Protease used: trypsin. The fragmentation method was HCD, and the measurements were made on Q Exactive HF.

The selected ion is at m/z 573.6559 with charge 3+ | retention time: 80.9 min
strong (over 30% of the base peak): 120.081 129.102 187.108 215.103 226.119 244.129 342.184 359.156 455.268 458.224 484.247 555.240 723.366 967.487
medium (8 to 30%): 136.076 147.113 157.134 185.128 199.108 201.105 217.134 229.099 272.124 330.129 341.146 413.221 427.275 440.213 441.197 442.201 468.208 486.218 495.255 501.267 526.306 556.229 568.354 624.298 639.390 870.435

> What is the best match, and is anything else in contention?
IAPMLLIPFVENSFK
How sure: confident, 99%

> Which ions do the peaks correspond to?
Imm-F = 120.081 | y1-H2O = 129.102 | y1 = 147.113 | a2 = 157.134 | b2 = 185.128 | PML internal = 342.184 | b4 = 413.221 | PMLL internal = 455.268 | y8++ = 484.247 | y4 = 495.255 | b5 = 526.306 | PMLLI internal = 568.354 | y5 = 624.298 | b6 = 639.390 | y6 = 723.366 | y7 = 870.435 | y8 = 967.487